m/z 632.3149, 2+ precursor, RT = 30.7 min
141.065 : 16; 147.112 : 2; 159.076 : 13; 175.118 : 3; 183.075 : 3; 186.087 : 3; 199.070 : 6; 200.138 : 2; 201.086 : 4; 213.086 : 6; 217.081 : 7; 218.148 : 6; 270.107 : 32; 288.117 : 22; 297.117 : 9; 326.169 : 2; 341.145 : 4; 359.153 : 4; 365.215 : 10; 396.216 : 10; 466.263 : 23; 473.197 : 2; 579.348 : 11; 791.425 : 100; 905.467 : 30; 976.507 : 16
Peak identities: 147.112 y1 +K; 218.148 y2 +A; 365.215 y3 +F; 466.263 y4 +T; 579.348 y5 +I; 791.425 y7 +PD; 396.216 y7(2+); 905.467 y8 +N; 976.507 y9 +A; 159.076 b2 +AS; 288.117 b3 +E; 359.153 b4 +A; 473.197 b5 +N; 200.138 y2-H2O; 141.065 b2-H2O; 270.107 b3-H2O; 341.145 b4-H2O; 183.075 int. EA-H2O; 186.087 int. AN; 199.070 int. SE-H2O; 201.086 int. EA; 213.086 int. PD; 217.081 int. SE; 326.169 int. PDI
Assignment: ASEANPDITFAK (confident)
Calculated mass: 1262.6143 Da | Bond coverage: 9 of 11 | Precursor neutral mass: 1262.615 Da

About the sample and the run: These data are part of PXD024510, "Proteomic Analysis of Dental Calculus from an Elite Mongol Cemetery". Dental calculus demineralised and proteins extracted by SP3 modified for calculus, trypsin digestion; nanoLC on C18 HSS T3 column, Q Exactive or Q Exactive HF, data-dependent top-12 HCD. Cleaved with trypsin.